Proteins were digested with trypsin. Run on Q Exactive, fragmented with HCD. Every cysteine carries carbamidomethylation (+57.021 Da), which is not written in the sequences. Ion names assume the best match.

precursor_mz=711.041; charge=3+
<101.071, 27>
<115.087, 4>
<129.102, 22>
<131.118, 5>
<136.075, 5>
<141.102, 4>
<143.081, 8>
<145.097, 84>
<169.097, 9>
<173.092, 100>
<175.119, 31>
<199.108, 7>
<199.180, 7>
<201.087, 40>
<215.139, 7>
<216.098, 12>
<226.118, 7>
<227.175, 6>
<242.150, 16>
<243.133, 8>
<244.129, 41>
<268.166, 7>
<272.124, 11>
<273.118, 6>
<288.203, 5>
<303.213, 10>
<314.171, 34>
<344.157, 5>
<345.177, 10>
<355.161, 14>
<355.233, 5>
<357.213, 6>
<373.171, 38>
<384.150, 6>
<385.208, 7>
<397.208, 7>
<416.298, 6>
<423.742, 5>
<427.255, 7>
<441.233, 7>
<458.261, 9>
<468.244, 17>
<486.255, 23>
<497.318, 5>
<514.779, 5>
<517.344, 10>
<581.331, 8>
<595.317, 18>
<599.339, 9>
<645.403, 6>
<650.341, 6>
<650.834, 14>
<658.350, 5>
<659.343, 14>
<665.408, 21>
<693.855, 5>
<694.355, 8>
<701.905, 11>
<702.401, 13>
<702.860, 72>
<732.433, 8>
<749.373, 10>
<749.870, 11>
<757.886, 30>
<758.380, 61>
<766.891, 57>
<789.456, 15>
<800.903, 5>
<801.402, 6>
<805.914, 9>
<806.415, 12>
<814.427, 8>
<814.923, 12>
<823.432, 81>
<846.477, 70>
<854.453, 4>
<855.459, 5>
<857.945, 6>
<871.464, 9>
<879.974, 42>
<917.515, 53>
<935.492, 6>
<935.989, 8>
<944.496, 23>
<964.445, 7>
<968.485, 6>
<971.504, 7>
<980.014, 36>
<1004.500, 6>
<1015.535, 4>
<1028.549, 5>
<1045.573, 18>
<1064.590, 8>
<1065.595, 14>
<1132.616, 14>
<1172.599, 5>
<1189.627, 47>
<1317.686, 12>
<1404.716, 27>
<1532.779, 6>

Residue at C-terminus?
R = arginine.

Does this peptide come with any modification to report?
None.

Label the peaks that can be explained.
175.119 -> y1; 303.213 -> y2; 416.298 -> y3; 517.344 -> y4; 645.403 -> y5; 732.433 -> y6; 789.456 -> y7; 846.477 -> y8; 423.742 -> y8^2; 917.515 -> y9; 1045.573 -> y10; 1189.627 -> y12; 595.317 -> y12^2; 1317.686 -> y13; 659.343 -> y13^2; 1404.716 -> y14; 702.860 -> y14^2; 1532.779 -> y15; 766.891 -> y15^2; 823.432 -> y16^2; 879.974 -> y17^2; 944.496 -> y18^2; 980.014 -> y19^2; 1015.535 -> y20^2; 173.092 -> b2; 244.129 -> b3; 373.171 -> b4; 486.255 -> b5; 599.339 -> b6; 814.427 -> b8; 1028.549 -> y10-NH3; 514.779 -> y10-NH3^2; 1172.599 -> y12-NH3; 650.341 -> y13-H2O^2; 650.834 -> y13-NH3^2; 693.855 -> y14-H2O^2; 694.355 -> y14-NH3^2; 757.886 -> y15-H2O^2; 758.380 -> y15-NH3^2; 814.923 -> y16-NH3^2; 871.464 -> y17-NH3^2; 935.492 -> y18-H2O^2; 935.989 -> y18-NH3^2; 971.504 -> y19-NH3^2; 226.118 -> b3-H2O; 355.161 -> b4-H2O; 468.244 -> b5-H2O; 581.331 -> b6-H2O; 145.097 -> a2; 345.177 -> a4; 458.261 -> a5; 115.087 -> internal-AA-CO; 143.081 -> internal-AA; 199.180 -> internal-LL-CO; 201.087 -> internal-AE; 215.139 -> internal-TL; 216.098 -> internal-QS; 227.175 -> internal-LL; 242.150 -> internal-LQ; 243.133 -> internal-EL; 272.124 -> internal-AAE; 273.118 -> internal-SQG; 314.171 -> internal-AEL; 344.157 -> internal-QSQ; 355.233 -> internal-LLQ; 385.208 -> internal-AAEL; 427.255 -> internal-AELL; 101.071 -> imm(Q)

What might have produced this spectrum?
1. TAAELLQSQGSQAGGSQTLKR (0.99)

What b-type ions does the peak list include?
b2, b3, b4, b5, b6 and b8.

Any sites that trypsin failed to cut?
1, on the C-terminal side of K20.